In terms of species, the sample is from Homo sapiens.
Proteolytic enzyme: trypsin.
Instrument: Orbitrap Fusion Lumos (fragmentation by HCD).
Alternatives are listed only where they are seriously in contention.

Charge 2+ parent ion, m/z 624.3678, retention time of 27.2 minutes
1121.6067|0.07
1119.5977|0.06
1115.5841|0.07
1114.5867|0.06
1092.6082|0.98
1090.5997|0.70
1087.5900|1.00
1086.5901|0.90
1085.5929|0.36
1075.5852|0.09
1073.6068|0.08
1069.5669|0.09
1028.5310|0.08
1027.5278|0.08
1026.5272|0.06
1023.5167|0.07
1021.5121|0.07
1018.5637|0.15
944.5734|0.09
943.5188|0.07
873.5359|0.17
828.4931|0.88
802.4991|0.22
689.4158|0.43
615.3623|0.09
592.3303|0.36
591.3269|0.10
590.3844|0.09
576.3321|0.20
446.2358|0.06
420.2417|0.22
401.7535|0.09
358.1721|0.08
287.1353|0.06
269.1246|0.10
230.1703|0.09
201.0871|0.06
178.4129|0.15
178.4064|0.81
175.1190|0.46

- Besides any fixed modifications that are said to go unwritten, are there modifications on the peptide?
  Yes. Present: a TMTpro tag on the N-terminus.

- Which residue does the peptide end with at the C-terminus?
  R (arginine).

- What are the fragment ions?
  828.4931 = y8 | 175.1190 = y1 | 689.4158 = b4 | 802.4991 = b5 | 420.2417 = b1 | 576.3321 = b3 | 873.5359 = b6 | 944.5734 = b7 | 615.3623 = parent-H2O 2+ | 358.1721 = y3-NH3 | 1073.6068 = b8 | 287.1353 = y2-NH3 | 446.2358 = y4

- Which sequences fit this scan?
  [+304.2071]-DGVLLAAER (almost certain)